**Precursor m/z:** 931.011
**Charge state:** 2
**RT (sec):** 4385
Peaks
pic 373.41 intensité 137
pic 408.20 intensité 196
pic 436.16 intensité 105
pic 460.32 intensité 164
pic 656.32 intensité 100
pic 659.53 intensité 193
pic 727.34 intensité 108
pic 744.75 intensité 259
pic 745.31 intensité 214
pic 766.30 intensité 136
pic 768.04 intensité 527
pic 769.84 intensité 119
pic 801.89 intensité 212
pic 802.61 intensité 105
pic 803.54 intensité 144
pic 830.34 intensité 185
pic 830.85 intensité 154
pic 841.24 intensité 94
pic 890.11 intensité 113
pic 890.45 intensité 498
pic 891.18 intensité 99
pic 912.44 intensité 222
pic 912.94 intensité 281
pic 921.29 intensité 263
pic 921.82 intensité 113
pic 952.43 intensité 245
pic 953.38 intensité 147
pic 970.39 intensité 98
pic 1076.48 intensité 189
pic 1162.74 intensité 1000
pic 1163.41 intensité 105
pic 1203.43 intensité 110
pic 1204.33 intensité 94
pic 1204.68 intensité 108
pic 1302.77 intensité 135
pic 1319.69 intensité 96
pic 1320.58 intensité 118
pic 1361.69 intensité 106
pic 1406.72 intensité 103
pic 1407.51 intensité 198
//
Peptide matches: {"YYPFKPPIKPESPLGK": "60%", "something else": "40%"}
Precursor neutral mass: 1860.007 Da
Interpreted peaks: y7 at 727.34; y14^2 at 768.04; precursor-H2O^2 at 921.82; y11 at 1162.74

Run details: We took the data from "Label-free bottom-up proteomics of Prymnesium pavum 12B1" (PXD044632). The sample originates from Prymnesium parvum. Sample details: strain: 12B1; material: lyophilized cell pellet; extract: tryptic peptides (urea/SDS lysate). Digested with trypsin. Spectra were acquired by CID fragmentation; the instrument was Orbitrap Fusion. Fragments were measured at unit resolution, so match them within 0.5 m/z.